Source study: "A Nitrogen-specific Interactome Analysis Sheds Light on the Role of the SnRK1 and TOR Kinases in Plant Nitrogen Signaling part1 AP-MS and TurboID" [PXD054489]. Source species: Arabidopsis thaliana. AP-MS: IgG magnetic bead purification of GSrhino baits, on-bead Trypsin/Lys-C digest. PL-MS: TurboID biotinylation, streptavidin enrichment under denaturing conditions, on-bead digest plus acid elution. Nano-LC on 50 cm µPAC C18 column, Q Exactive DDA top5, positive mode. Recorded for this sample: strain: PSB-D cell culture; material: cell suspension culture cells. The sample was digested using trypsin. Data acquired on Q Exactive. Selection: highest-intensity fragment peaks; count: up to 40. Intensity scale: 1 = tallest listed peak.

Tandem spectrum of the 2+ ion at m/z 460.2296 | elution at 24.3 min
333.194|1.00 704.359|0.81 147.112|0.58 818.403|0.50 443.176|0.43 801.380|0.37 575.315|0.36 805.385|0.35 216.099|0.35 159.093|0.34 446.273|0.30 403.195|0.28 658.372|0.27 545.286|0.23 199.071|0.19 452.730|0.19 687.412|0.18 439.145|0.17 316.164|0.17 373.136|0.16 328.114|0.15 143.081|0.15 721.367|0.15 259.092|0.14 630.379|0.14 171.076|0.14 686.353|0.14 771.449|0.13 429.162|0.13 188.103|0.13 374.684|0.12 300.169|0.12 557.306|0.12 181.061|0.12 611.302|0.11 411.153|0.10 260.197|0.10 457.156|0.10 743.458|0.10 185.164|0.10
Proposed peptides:
1) TNEEIWK 99%
Modified residues: none
Theoretical neutral mass: 918.4447 Da
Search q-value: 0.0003
Measured neutral mass: 918.445 Da
Peak identities: {"y1": 147.112, "imm. W": 159.093, "a2": 188.103, "b2-17": 199.071, "b2": 216.099, "int. EE": 259.092, "int. IW": 300.169, "y2-17": 316.164, "b3-17": 328.114, "y2": 333.194, "int. NEE": 373.136, "y3": 446.273, "b4-17": 457.156, "y4-18": 557.306, "y4": 575.315, "y5-18": 686.353, "y5": 704.359, "y6-17": 801.380, "y6": 818.403}